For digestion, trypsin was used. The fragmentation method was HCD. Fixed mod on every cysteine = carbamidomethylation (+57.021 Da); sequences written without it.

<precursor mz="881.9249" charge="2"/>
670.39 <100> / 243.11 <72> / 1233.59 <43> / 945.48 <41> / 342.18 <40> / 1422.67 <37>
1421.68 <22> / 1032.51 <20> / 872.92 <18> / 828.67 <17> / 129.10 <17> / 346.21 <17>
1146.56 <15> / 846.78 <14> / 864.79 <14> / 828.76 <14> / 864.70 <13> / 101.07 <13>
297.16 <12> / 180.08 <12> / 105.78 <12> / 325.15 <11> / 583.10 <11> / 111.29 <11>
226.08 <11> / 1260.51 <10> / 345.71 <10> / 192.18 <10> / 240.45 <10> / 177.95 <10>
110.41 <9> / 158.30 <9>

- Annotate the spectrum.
  y3 +AQK	346.21
y6 +PNL	670.39
y9 +GSM	945.48
y10 +S	1032.51
y11 +N	1146.56
y12 +S	1233.59
y14 +ST	1421.68
b2 +QN	243.11
b3 +V	342.18
y1-H2O	129.10
b2-NH3	226.08
b3-NH3	325.15
a1	101.07
prec-H2O(2+)	872.92
y14 M+1	1422.67

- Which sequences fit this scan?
  QNVSTSNSGSMPNLAQK (prob. 99%)

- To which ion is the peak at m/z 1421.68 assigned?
  That's y14 at m/z 1421.68, in other words the last 14 residues (STSNSGSMPNLAQK), charge 1+.

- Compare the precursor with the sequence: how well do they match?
  Taking 881.9231 as the calculated m/z, the error equals +2.1 ppm.

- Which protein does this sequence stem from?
  FERM domain-containing protein 4B (FRMD4B, Q9Y2L6), residues 769 to 785.